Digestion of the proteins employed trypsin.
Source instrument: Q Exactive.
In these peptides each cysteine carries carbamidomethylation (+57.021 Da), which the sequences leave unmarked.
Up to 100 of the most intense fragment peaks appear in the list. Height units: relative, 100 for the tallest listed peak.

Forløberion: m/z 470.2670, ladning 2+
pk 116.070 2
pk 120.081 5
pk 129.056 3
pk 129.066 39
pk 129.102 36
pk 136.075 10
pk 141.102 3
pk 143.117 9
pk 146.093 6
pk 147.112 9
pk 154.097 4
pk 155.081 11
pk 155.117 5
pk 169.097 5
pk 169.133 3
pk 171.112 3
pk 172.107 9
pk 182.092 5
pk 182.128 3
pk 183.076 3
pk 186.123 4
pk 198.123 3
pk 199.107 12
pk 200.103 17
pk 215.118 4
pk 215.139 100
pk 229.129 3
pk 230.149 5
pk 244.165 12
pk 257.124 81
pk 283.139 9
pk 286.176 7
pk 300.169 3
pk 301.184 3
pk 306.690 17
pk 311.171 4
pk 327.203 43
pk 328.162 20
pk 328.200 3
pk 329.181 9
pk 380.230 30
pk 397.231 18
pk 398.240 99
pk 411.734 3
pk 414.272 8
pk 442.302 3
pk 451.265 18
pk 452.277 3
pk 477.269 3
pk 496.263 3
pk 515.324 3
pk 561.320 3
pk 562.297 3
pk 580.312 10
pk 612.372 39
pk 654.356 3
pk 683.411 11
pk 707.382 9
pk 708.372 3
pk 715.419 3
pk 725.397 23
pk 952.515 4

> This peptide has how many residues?
The peptide has 10 residues.

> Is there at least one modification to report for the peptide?
No, there is none to report.

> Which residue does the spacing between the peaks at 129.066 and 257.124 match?
The residue mass of glutamine (Q) is 128.059, which matches the gap of 128.058.

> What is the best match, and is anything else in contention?
GAQAPTKAPV - near certain, 99%

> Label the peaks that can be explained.
m/z 215.139: y2
m/z 398.240: int. APTK
m/z 257.124: b3
m/z 327.203: int. PTK
m/z 612.372: y6
m/z 129.066: b2
m/z 725.397: b8
m/z 328.162: b4
m/z 397.231: y8-18^2
m/z 306.690: y6^2
m/z 200.103: int. AQ
m/z 199.107: int. PT
m/z 683.411: y7
m/z 707.382: b8-18
m/z 172.107: int. AQ-28
m/z 414.272: y4
m/z 286.176: y3
m/z 169.097: int. AP
m/z 230.149: int. TK
m/z 229.129: a3
m/z 708.372: b8-17
m/z 300.169: a4
m/z 515.324: y5
m/z 141.102: int. AP-28
m/z 171.112: int. PT-28
m/z 654.356: b7

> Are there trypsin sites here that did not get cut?
1 missed: after K7.

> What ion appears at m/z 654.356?
Peak m/z 654.356 -> b7: the first 7 residues (GAQAPTK), charge 1+.

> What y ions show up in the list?
y2, y3, y4, y5, y6 and y7.

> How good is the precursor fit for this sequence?
Expected m/z 470.2665; deviation +1.0 ppm.